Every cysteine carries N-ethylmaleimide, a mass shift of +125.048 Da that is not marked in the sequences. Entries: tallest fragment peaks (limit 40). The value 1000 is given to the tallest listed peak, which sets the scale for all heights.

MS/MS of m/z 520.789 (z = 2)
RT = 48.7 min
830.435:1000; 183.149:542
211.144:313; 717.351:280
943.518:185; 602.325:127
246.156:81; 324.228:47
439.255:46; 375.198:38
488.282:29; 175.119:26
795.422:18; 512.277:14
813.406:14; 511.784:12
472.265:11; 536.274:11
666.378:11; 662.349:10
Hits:
#1 PILDNIEAR (99%)
Formula: C45H77N13O15; Bonds covered: 8 of 8; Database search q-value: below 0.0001
Peak assignments: 175.119 y1; 183.149 a2; 211.144 b2; 246.156 y2; 324.228 b3; 375.198 y3; 439.255 b4; 472.265 y8²⁺; 488.282 y4; 511.784 parent-H2O²⁺; 512.277 parent-NH3²⁺; 536.274 b5-NH3; 602.325 y5; 666.378 b6; 717.351 y6; 795.422 b7; 813.406 y7-NH3; 830.435 y7; 943.518 y8

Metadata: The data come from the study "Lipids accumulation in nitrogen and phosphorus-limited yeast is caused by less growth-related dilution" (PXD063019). Species in the dataset: Yarrowia lipolytica and Rhodotorula toruloides. Sample conditions: strain: IFO0880; material: cells; method: label-free data-dependent acquisition, Orbitrap Fusion Lumos. Proteins were digested with trypsin. Fragmentation used: HCD.